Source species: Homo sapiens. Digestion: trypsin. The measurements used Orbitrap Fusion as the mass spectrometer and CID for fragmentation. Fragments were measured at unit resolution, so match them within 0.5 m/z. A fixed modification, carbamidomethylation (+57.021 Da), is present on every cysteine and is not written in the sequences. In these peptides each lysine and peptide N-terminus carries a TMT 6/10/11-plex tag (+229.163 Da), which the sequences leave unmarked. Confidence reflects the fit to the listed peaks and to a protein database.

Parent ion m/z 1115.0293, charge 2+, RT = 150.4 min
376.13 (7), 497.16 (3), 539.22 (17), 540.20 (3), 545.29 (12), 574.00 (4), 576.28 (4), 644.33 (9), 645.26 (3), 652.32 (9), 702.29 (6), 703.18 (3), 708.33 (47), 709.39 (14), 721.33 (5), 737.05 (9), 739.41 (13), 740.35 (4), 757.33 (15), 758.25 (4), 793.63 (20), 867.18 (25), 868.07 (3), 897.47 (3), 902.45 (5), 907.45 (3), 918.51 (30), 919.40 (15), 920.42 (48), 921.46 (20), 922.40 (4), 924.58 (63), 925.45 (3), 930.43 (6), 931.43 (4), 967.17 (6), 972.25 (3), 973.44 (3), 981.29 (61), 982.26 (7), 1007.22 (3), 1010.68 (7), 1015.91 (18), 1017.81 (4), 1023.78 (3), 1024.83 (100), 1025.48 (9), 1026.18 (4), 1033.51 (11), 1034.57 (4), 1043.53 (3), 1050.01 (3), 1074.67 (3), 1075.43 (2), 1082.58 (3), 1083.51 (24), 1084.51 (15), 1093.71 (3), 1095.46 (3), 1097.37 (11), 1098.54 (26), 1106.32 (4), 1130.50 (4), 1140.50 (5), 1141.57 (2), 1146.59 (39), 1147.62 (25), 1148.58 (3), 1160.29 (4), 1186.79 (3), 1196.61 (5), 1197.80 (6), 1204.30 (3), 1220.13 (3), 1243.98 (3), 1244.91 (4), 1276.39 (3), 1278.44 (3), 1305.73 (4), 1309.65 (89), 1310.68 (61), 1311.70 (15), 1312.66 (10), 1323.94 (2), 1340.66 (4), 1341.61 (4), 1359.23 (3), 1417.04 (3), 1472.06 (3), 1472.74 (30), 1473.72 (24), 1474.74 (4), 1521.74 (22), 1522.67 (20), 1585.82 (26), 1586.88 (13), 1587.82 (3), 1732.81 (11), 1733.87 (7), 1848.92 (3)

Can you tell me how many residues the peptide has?
16 residues long.

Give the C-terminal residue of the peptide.
Tyrosine, Y.

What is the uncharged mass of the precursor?
M = (m/z − 1.00728) × 2 = 2228.044 Da.

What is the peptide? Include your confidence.
  AEDYPIDLYYLM[+15.9949]DLSY, 0.99

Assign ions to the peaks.
- 497.16: y4
- 644.33: y5 +M[+15.9949]
- 757.33: y6 +L
- 920.42: y7 +Y
- 1083.51: y8 +Y
- 1196.61: y9 +L
- 1521.74: y12 +PID
- 545.29: b3 +AED
- 708.33: b4 +Y
- 918.51: b6 +PI
- 1033.51: b7 +D
- 1146.59: b8 +L
- 1309.65: b9 +Y
- 1472.74: b10 +Y
- 1585.82: b11 +L
- 1732.81: b12 +M[+15.9949]
- 739.41: y6-18
- 902.45: y7-18
- 645.26: y5 iso1
- 709.39: b4 iso1
- 758.25: y6 iso1
- 919.40: b6 iso1
- 921.46: y7 iso1
- 1034.57: b7 iso1
- 1084.51: y8 iso1
- 1147.62: b8 iso1
- 1310.68: b9 iso1
- 1473.72: b10 iso1
- 1522.67: y12 iso1
- 1586.88: b11 iso1
- 1733.87: b12 iso1

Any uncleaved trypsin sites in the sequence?
Count: 0.

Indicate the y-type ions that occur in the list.
y4, y5, y6, y7, y8, y9 and y12.

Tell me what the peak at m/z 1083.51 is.
m/z 1083.51 = y8; the last 8 residues (YYLMDLSY), charge 1+.

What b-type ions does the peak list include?
b3, b4, b6, b7, b8, b9, b10, b11 and b12.